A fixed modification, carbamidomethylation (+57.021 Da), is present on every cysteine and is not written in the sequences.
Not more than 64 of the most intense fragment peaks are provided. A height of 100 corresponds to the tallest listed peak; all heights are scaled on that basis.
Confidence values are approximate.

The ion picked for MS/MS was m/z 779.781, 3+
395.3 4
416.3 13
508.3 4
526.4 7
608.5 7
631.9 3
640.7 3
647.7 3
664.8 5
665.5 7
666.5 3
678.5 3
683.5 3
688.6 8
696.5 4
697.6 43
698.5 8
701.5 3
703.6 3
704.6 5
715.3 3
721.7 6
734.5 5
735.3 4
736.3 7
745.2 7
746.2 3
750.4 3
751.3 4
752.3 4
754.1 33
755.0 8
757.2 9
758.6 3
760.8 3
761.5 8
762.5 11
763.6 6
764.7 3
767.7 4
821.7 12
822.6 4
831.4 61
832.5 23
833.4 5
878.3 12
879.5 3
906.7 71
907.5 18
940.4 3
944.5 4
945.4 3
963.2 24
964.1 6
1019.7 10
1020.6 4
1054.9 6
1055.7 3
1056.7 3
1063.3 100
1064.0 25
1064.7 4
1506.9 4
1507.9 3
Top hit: LVSLLGIEALLDRLPGSLSGGEK
Posterior probability: 99%
Other possibilities: none in contention
Modifications: none
Formula: C104H181N27O33
Calculated monoisotopic mass: 2336.3315 Da
Intensity explained: 69%
Backbone bonds with an ion: 12 of 22
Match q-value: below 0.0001
Annotated peaks: 395.3: b4-H2O, 416.3: y9++, 508.3: b5-H2O, 526.4: b5, 608.5: y12++, 678.5: b7-H2O, 688.6: b13-H2O++, 696.5: b7, 697.6: b13++, 721.7: y14++, 734.5: y8, 754.1: b14++, 757.2: y15++, 821.7: y16++, 831.4: y9, 832.5: y9 13C, 878.3: y17++, 906.7: y18++, 944.5: y10, 963.2: y19++, 1019.7: y20++, 1063.3: y21++, 1506.9: b14, 1507.9: b14 13C

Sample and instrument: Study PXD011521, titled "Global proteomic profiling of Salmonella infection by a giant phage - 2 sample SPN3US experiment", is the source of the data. enzyme=trypsin. These spectra were measured on LTQ Orbitrap Velos. MS2 resolution: low (0.5 m/z tolerance).